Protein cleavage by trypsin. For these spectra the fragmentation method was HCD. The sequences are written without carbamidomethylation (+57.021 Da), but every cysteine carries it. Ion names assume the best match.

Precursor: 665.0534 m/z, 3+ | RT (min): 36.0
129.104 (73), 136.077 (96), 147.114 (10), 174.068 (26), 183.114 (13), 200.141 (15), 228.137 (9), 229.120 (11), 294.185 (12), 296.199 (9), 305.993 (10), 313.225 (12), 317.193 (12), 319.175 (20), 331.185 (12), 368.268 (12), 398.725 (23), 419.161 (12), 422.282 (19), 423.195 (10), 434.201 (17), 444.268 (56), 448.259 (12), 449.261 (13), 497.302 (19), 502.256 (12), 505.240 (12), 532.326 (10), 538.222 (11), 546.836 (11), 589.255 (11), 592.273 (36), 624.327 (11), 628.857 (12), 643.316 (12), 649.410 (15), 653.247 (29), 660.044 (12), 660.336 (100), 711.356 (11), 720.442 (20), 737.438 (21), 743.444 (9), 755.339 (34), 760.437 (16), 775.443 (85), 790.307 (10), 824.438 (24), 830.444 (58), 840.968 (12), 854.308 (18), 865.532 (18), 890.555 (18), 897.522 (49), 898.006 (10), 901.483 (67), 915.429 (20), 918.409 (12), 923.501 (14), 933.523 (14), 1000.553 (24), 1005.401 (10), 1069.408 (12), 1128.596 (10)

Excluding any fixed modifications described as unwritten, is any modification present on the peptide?
No modification to report.

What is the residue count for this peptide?
19 residues.

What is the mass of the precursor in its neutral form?
(m/z − 1.00728) × 3 = 1992.138 Da.

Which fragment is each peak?
147.114 is y1, 660.336 is y6, 830.444 is y8, 901.483 is y9, 1000.553 is y10, 1128.596 is y11, 628.857 is y12++, 775.443 is y15++, 840.968 is y16++, 200.141 is b2, 313.225 is b3, 444.268 is b4, 737.438 is b7, 865.532 is b8, 497.302 is b9++, 546.836 is b10++, 129.104 is y1-H2O, 643.316 is y6-NH3, 183.114 is b2-NH3, 296.199 is b3-NH3, 228.137 is internal VAG, 294.185 is internal PPV, 422.282 is internal PPVK, 649.410 is internal PPVKQV

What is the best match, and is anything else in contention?
KALMPPVKQVAGLPNNSTK (0.99)